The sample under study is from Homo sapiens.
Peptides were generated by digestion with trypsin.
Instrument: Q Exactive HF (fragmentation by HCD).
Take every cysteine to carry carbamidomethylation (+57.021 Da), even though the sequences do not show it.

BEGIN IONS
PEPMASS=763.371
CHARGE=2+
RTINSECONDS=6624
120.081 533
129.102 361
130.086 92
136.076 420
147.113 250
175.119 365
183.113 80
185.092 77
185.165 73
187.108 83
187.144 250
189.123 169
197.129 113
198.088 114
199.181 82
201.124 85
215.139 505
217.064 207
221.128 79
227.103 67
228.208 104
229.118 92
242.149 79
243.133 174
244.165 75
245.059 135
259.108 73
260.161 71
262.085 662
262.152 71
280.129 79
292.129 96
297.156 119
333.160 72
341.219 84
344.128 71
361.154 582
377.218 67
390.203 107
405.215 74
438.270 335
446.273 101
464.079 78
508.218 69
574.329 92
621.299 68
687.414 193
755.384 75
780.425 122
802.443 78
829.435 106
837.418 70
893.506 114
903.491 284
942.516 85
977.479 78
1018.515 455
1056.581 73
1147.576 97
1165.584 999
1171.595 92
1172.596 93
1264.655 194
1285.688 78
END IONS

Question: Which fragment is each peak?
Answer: 175.12: y1; 262.15: y2; 446.27: y4; 574.33: y5; 687.41: y6; 802.44: y7; 903.49: y8; 1018.52: y9; 1165.58: y10; 1264.66: y11; 262.09: b2; 361.15: b3; 508.22: b4; 1147.58: y10-18; 198.09: b2-64; 245.06: b2-17; 297.16: b3-64; 344.13: b3-17; 333.16: a3; 183.11: LS-18 internal; 201.12: LS internal; 229.12: DL internal; 242.15: LQ internal; 120.08: imm. F

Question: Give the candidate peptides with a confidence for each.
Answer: M(ox)NVFDTDLQALSR
Assignment confidence: 99%
Other contenders: -

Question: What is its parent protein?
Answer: Sarcoplasmic/endoplasmic reticulum calcium ATPase 3 (ATP2A3, Q93084), residues 452 to 464.